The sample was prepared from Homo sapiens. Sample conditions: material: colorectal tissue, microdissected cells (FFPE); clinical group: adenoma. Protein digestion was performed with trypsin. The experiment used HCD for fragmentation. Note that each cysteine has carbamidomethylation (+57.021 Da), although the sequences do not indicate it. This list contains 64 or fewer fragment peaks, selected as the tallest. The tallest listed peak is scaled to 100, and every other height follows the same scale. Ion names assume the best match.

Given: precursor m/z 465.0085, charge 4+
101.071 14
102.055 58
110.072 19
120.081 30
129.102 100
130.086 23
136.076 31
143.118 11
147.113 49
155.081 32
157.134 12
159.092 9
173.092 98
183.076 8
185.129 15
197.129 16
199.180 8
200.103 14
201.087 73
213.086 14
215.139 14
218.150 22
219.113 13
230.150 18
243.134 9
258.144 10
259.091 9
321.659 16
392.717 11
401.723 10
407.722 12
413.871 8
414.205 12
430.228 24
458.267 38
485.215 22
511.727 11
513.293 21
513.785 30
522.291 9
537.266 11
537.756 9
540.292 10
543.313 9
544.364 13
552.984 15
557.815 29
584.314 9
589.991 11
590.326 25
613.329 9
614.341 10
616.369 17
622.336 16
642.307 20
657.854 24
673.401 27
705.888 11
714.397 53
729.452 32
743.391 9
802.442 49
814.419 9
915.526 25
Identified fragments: y1 147.113; y4 544.364; y5 673.401; y6 802.442; y6^2 401.723; y7 915.526; y7^2 458.267; y8^2 522.291; y9^2 557.815; y10^2 622.336; y11^2 657.854; y12^2 714.397; y14^3 552.984; b2 201.087; b4 430.228; b5 543.313; b6 614.341; b7 743.391; b8 814.419; b8^2 407.722; y1-18 129.102; y1-17 130.086; y2-17 258.144; y6-18^2 392.717; y8-18^2 513.293; y8-17^2 513.785; y10-18^2 613.329; y12-17^2 705.888; b2-18 183.076; a2 173.092; int(LA-28) 157.134; int(LA) 185.129; int(AQ) 200.103; int(IE-28) 215.139; int(TK) 230.150; int(IE) 243.134; int(EE) 259.091; Imm-Q 101.071; Imm-E 102.055
Best match: AETKLAEAQIEELRQK (prob. 99%)
Modifications: none | Monoisotopic mass: 1856.0003 Da | Precursor error: +2.4 ppm | From protein: Diablo IAP-binding mitochondrial protein (DIABLO, Q9NR28) | Position in protein: 204-219 | Protein's organism: Homo sapiens | Order taken from the database: A1-E2, T3-K4, L13-Q15